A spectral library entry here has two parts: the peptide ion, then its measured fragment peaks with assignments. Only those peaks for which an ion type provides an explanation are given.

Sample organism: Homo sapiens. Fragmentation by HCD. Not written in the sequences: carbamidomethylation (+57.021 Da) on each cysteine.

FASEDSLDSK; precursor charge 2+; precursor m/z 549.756
m/z:120.082 | intensity:999 | label:immonium F; m/z:129.103 | intensity:112 | label:y1-H2O;
m/z:130.087 | intensity:20 | label:y1-NH3; m/z:147.114 | intensity:66 | label:y1;
m/z:189.089 | intensity:34 | label:int. SE-CO; m/z:191.119 | intensity:591 | label:a2;
m/z:217.084 | intensity:81 | label:int. SE; m/z:219.114 | intensity:342 | label:b2;
m/z:234.147 | intensity:179 | label:y2; m/z:306.146 | intensity:31 | label:b3;
m/z:316.152 | intensity:22 | label:int. DSL; m/z:332.112 | intensity:41 | label:int. SED;
m/z:349.175 | intensity:113 | label:y3; m/z:419.144 | intensity:23 | label:int. SEDS;
m/z:431.182 | intensity:18 | label:int. DSLD; m/z:462.259 | intensity:25 | label:y4;
m/z:467.214 | intensity:23 | label:y9-H2O(2+); m/z:664.319 | intensity:305 | label:y6;
m/z:793.366 | intensity:102 | label:y7; m/z:862.388 | intensity:38 | label:y8-H2O;
m/z:880.396 | intensity:956 | label:y8; m/z:933.420 | intensity:60 | label:y9-H2O;
m/z:951.435 | intensity:272 | label:y9
Assignment confidence: almost certain

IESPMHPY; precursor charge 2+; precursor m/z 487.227
m/z:110.072 | intensity:117 | label:immonium H; m/z:136.076 | intensity:35 | label:immonium Y;
m/z:199.072 | intensity:34 | label:int. ES-H2O; m/z:215.139 | intensity:999 | label:a2;
m/z:217.082 | intensity:23 | label:int. ES; m/z:225.123 | intensity:42 | label:b2-H2O;
m/z:235.119 | intensity:56 | label:int. HP; m/z:241.112 | intensity:14 | label:int. MH-CO;
m/z:243.134 | intensity:762 | label:b2; m/z:269.107 | intensity:68 | label:int. MH;
m/z:279.134 | intensity:298 | label:y2; m/z:312.155 | intensity:21 | label:b3-H2O;
m/z:322.648 | intensity:29 | label:y5(2+); m/z:330.166 | intensity:88 | label:b3;
m/z:357.157 | intensity:15 | label:y6-H2O(2+); m/z:366.160 | intensity:146 | label:y6(2+);
m/z:398.182 | intensity:114 | label:y3-H2O; m/z:416.193 | intensity:181 | label:y3;
m/z:453.192 | intensity:580 | label:int. SPMH; m/z:547.233 | intensity:69 | label:y4;
m/z:644.287 | intensity:250 | label:y5; m/z:677.314 | intensity:16 | label:b6-H2O;
m/z:695.323 | intensity:25 | label:b6; m/z:713.308 | intensity:64 | label:y6-H2O;
m/z:731.318 | intensity:912 | label:y6; m/z:842.347 | intensity:115 | label:y7-H2O;
m/z:860.361 | intensity:148 | label:y7
Assignment confidence: almost certain

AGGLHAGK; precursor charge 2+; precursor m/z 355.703
m/z:110.072 | intensity:276 | label:immonium H; m/z:129.067 | intensity:279 | label:b2;
m/z:129.103 | intensity:125 | label:y1-H2O; m/z:130.087 | intensity:87 | label:y1-NH3;
m/z:147.114 | intensity:119 | label:y1; m/z:186.088 | intensity:107 | label:b3;
m/z:204.136 | intensity:193 | label:y2; m/z:206.620 | intensity:117 | label:y4(2+);
m/z:263.163 | intensity:97 | label:y5(2+); m/z:275.173 | intensity:397 | label:y3;
m/z:291.673 | intensity:301 | label:y6(2+); m/z:308.174 | intensity:139 | label:int. GLH;
m/z:320.184 | intensity:956 | label:y7(2+); m/z:365.195 | intensity:225 | label:int. GGLH;
m/z:379.211 | intensity:103 | label:int. GLHA; m/z:394.222 | intensity:115 | label:y4-H2O;
m/z:408.237 | intensity:236 | label:a5; m/z:412.233 | intensity:588 | label:y4;
m/z:436.233 | intensity:469 | label:b5; m/z:525.319 | intensity:149 | label:y5;
m/z:582.342 | intensity:452 | label:y6; m/z:639.361 | intensity:999 | label:y7
Assignment confidence: almost certain

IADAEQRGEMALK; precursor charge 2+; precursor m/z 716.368
m/z:101.072 | intensity:133 | label:immonium Q; m/z:102.055 | intensity:55 | label:immonium E;
m/z:104.053 | intensity:116 | label:immonium M; m/z:129.103 | intensity:622 | label:y1-H2O;
m/z:130.087 | intensity:458 | label:y1-NH3; m/z:147.113 | intensity:999 | label:y1;
m/z:157.134 | intensity:279 | label:a2; m/z:185.129 | intensity:254 | label:b2;
m/z:242.185 | intensity:58 | label:y2-H2O; m/z:258.109 | intensity:329 | label:int. EQ;
m/z:260.197 | intensity:449 | label:y2; m/z:300.156 | intensity:193 | label:b3;
m/z:331.235 | intensity:147 | label:y3; m/z:343.198 | intensity:124 | label:a4;
m/z:371.193 | intensity:364 | label:b4; m/z:462.275 | intensity:181 | label:y4;
m/z:466.751 | intensity:58 | label:y8(2+); m/z:485.735 | intensity:169 | label:b9(2+);
m/z:500.234 | intensity:53 | label:b5; m/z:551.255 | intensity:146 | label:b10(2+);
m/z:566.793 | intensity:531 | label:y10(2+); m/z:586.773 | intensity:140 | label:b11(2+);
m/z:615.792 | intensity:117 | label:y11-NH3(2+); m/z:624.307 | intensity:301 | label:y11(2+);
m/z:648.335 | intensity:60 | label:y6; m/z:659.826 | intensity:358 | label:y12(2+);
m/z:707.364 | intensity:121 | label:parent-H2O(2+); m/z:707.861 | intensity:126 | label:parent-NH3(2+);
m/z:784.390 | intensity:60 | label:b7; m/z:932.500 | intensity:162 | label:y8;
m/z:970.460 | intensity:342 | label:b9; m/z:1044.507 | intensity:45 | label:y9-NH3;
m/z:1061.543 | intensity:118 | label:y9; m/z:1101.501 | intensity:267 | label:b10;
m/z:1132.580 | intensity:99 | label:y10; m/z:1144.542 | intensity:204 | label:a11;
m/z:1172.538 | intensity:883 | label:b11; m/z:1247.606 | intensity:221 | label:y11;
m/z:1257.630 | intensity:270 | label:a12; m/z:1285.624 | intensity:587 | label:b12;
m/z:1318.645 | intensity:121 | label:y12
Assignment confidence: almost certain

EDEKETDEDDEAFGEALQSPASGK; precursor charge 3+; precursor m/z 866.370
m/z:120.081 | intensity:255 | label:immonium F; m/z:129.102 | intensity:122 | label:y1-H2O;
m/z:130.087 | intensity:37 | label:y1-NH3; m/z:147.113 | intensity:50 | label:y1;
m/z:157.134 | intensity:31 | label:int. AL-CO; m/z:159.077 | intensity:19 | label:int. AS;
m/z:169.097 | intensity:19 | label:int. PA; m/z:185.129 | intensity:21 | label:int. AL;
m/z:186.123 | intensity:32 | label:y2-H2O; m/z:187.071 | intensity:90 | label:int. GE;
m/z:201.087 | intensity:73 | label:int. EA; m/z:204.134 | intensity:140 | label:y2;
m/z:205.098 | intensity:56 | label:int. FG; m/z:217.082 | intensity:32 | label:a2;
m/z:227.066 | intensity:23 | label:b2-H2O; m/z:231.062 | intensity:19 | label:int. DD;
m/z:242.151 | intensity:30 | label:int. LQ; m/z:245.077 | intensity:76 | label:b2;
m/z:256.130 | intensity:39 | label:int. SPA; m/z:258.109 | intensity:138 | label:int. GEA;
m/z:276.135 | intensity:19 | label:int. AFG; m/z:291.166 | intensity:239 | label:y3;
m/z:316.113 | intensity:57 | label:int. DEA; m/z:329.180 | intensity:22 | label:int. LQS;
m/z:334.139 | intensity:70 | label:int. FGE; m/z:360.105 | intensity:52 | label:int. DED;
m/z:362.203 | intensity:59 | label:y4; m/z:371.193 | intensity:26 | label:int. GEAL;
m/z:405.176 | intensity:88 | label:int. EAFG; m/z:431.138 | intensity:33 | label:int. DDEA;
m/z:441.246 | intensity:61 | label:y5-H2O; m/z:459.257 | intensity:672 | label:y5;
m/z:475.130 | intensity:25 | label:int. DEDD; m/z:528.280 | intensity:96 | label:y6-H2O;
m/z:546.289 | intensity:999 | label:y6; m/z:596.304 | intensity:27 | label:y12(2+);
m/z:603.263 | intensity:28 | label:a5; m/z:613.241 | intensity:35 | label:b5-H2O;
m/z:631.253 | intensity:25 | label:b5; m/z:656.338 | intensity:120 | label:y7-H2O;
m/z:657.321 | intensity:350 | label:y7-NH3; m/z:668.239 | intensity:24 | label:b11(2+);
m/z:674.347 | intensity:486 | label:y7; m/z:703.758 | intensity:30 | label:b12(2+);
m/z:714.294 | intensity:37 | label:b6-H2O; m/z:732.303 | intensity:41 | label:b6;
m/z:777.286 | intensity:25 | label:b13(2+); m/z:787.432 | intensity:492 | label:y8;
m/z:829.322 | intensity:41 | label:b7-H2O; m/z:847.328 | intensity:52 | label:b7;
m/z:858.469 | intensity:352 | label:y9; m/z:870.332 | intensity:26 | label:b15(2+);
m/z:905.849 | intensity:35 | label:b16(2+); m/z:958.363 | intensity:23 | label:b8-H2O;
m/z:976.376 | intensity:29 | label:b8; m/z:987.511 | intensity:101 | label:y10;
m/z:1044.533 | intensity:368 | label:y11; m/z:1073.395 | intensity:26 | label:b9-H2O;
m/z:1091.405 | intensity:45 | label:b9; m/z:1188.423 | intensity:30 | label:b10-H2O;
m/z:1191.608 | intensity:91 | label:y12; m/z:1206.418 | intensity:31 | label:b10;
m/z:1262.631 | intensity:22 | label:y13; m/z:1335.469 | intensity:31 | label:b11;
m/z:1388.499 | intensity:37 | label:b12-H2O; m/z:1406.502 | intensity:82 | label:b12;
m/z:1553.573 | intensity:29 | label:b13
Assignment confidence: almost certain